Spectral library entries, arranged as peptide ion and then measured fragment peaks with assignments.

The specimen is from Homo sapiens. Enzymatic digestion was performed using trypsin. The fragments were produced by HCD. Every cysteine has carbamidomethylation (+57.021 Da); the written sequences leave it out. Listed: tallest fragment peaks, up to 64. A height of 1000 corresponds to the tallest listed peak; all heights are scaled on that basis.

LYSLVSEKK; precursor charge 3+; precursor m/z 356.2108
[110.072,33]
[119.050,61]
[120.081,39]
[128.108,15]
[129.103,530] <y1-H2O>
[130.087,59] <y1-NH3>
[136.076,1000] <imm(Y)>
[143.082,32]
[147.114,133] <y1>
[169.098,16] <int. VS-H2O>
[173.129,745] <int. SL-CO>
[175.120,69]
[178.087,95]
[185.166,51] <int. LV-CO>
[187.108,16] <int. VS>
[197.166,15]
[201.124,208] <int. SL>
[213.161,35] <int. LV>
[217.083,16] <int. SE>
[222.125,16]
[223.109,179] <int. YS-CO>
[226.083,33]
[233.093,54] <int. YS-H2O>
[240.135,150] <int. EK-H2O>
[243.110,30]
[244.165,15]
[249.161,368] <a2>
[251.103,96] <int. YS>
[257.198,58] <y2-H2O>
[258.146,60] <int. EK>
[267.000,60]
[268.978,77]
[270.977,31]
[275.209,264] <y2>
[277.156,60] <b2>
[280.130,14]
[285.011,496]
[285.136,15]
[287.008,255]
[298.138,57]
[300.193,38] <int. SLV>
[327.169,29] <int. SEK-H2O>
[339.168,34]
[345.179,60] <int. SEK>
[346.178,224] <b3-H2O>
[352.222,30] <y6 2+>
[359.030,68]
[363.187,14]
[364.188,84] <b3>
[386.242,50] <y3-H2O>
[395.740,15] <y7 2+>
[404.250,32] <y3>
[444.247,40] <int. VSEK>
[459.263,16] <b4-H2O>
[462.257,36]
[473.273,28] <y4-H2O>
[477.271,14] <b4>
[491.284,443] <y4>
[572.344,58] <y5-H2O>
[590.353,499] <y5>
[662.377,14]
[703.437,176] <y6>
[772.454,24] <y7-H2O>
[790.469,165] <y7>
How sure: 99%

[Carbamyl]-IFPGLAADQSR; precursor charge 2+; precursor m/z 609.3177
[86.097,259] <imm(L/I)>
[91.058,130]
[101.478,21]
[120.081,505] <imm(F)>
[127.086,25] <int. PG-CO>
[129.102,498] <a1>
[136.076,43]
[144.368,21]
[147.113,40]
[155.082,288] <int. PG>
[157.097,341] <b1>
[167.055,120]
[175.119,48] <y1>
[187.144,106]
[200.139,37]
[215.139,41]
[221.084,50]
[234.874,33]
[239.094,327]
[240.171,31]
[268.166,188] <int. PGL>
[269.978,24]
[277.058,22]
[285.009,261]
[299.061,232]
[302.145,25]
[304.164,30] <b2>
[309.025,28]
[311.207,36]
[315.779,30]
[317.898,23]
[339.024,109]
[339.204,87] <int. PGLA>
[355.069,1000]
[373.080,119]
[390.208,181] <y3>
[414.105,24]
[415.034,108]
[418.993,139]
[457.737,181] <y9 2+>
[505.236,42] <y4>
[576.274,149] <y5>
[601.248,22]
[647.310,311] <y6>
[657.010,26]
[760.393,136] <y7>
[817.417,348] <y8>
[818.410,119]
[914.468,373] <y9>
[916.458,28]
[1162.126,24]
[1215.290,24]
How sure: 99%